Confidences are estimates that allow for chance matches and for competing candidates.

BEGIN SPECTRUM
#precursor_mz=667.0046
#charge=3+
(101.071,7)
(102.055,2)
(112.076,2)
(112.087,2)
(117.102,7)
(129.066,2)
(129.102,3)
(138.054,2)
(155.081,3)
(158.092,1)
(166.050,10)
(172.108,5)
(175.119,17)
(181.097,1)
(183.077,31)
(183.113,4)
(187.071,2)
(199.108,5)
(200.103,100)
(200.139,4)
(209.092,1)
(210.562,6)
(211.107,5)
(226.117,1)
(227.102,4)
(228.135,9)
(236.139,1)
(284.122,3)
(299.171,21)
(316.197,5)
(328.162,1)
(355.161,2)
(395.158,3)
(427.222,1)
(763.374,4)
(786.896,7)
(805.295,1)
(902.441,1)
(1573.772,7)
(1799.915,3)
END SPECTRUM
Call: AQVQPEGAAEVRPYAQER
How sure: highly likely, 90%
Elemental formula: C85H135N27O29 | Theoretical neutral mass: 1997.9919 Da | Share of listed intensity explained: 79% | Cleavages seen: 5 of 17 | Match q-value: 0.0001 | Protein's organism: Cupriavidus necator | Observed mass: 1997.992 Da
Fragment assignments:
y1: 175.119
y6: 763.374
y14^2: 786.896
y16: 1799.915
b2: 200.103
b3: 299.171
y1-NH3: 158.092
y7-NH3: 902.441
b2-NH3: 183.077
a2: 172.108
int GA: 129.066
int EG: 187.071
int PE-CO: 199.108
int QV-CO: 200.139
int PE-H2O: 209.092
int QP: 226.117
int PE: 227.102
int QV: 228.135
int PEG: 284.122
int QPE: 355.161
Q immonium: 101.071
E immonium: 102.055
R-NH3 immonium: 112.087

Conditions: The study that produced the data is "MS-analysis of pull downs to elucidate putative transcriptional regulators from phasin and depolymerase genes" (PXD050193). The sample was prepared from Cupriavidus necator H16. Biotinylated promoter DNA on streptavidin magnetic beads pulled down proteins from French-press lysates. Eluates were separated by SDS-PAGE, then in-gel reduced, alkylated and trypsin-digested, and desalted on C18 StageTips. Analysis used a 50 cm C18 nanoLC column on a Q Exactive HF, DDA top10 HCD. Conditions of this sample: strain: Re2058/pCB113 (derived from H16); material: promoter pull-down eluate from crude protein extract; medium: mineral salts medium with canola oil and urea; treatment: promoter DNA pull-down. Proteins were subjected to digestion with trypsin. The instrument in this experiment was Q Exactive HF. Peaks come from MaxQuant's processed lists, in which most multiply charged fragments are given as 1+.